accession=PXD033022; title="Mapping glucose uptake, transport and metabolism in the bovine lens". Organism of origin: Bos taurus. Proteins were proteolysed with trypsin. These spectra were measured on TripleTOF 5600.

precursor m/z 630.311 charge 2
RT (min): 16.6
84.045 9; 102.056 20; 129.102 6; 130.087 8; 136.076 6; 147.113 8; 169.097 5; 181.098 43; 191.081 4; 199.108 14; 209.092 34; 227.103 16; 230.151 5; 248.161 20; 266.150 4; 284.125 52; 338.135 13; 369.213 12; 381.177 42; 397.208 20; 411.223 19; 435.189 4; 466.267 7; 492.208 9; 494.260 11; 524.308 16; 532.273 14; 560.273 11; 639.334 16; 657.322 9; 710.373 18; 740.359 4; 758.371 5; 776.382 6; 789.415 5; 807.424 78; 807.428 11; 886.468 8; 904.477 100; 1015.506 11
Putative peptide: EPEPPADLYTK (0.99)
Mods: none
Monoisotopic mass: 1258.6081 Da
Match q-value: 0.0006
Taxon: Bos taurus
Precursor neutral mass: 1258.607 Da
Order not fixed by the main ion series: E1-P2
Fragment matches: 147.113 [y1]; 248.161 [y2]; 411.223 [y3]; 524.308 [y4]; 639.334 [y5]; 710.373 [y6]; 807.424 [y7]; 904.477 [y8]; 227.103 [b2]; 129.102 [y1-H2O]; 130.087 [y1-NH3]; 230.151 [y2-H2O]; 789.415 [y7-H2O]; 886.468 [y8-H2O]; 1015.506 [y9-H2O]; 209.092 [b2-H2O]; 338.135 [b3-H2O]; 435.189 [b4-H2O]; 102.056 [a1]; 199.108 [a2]; 169.097 [internal PA]; 266.150 [internal PPA]; 284.125 [internal PAD]; 381.177 [internal PPAD]; 397.208 [internal PADL]; 494.260 [internal PPADL]; 560.273 [internal PADLY]; 657.322 [internal PPADLY]; 84.045 [imm(E-H2O)]; 136.076 [imm(Y)]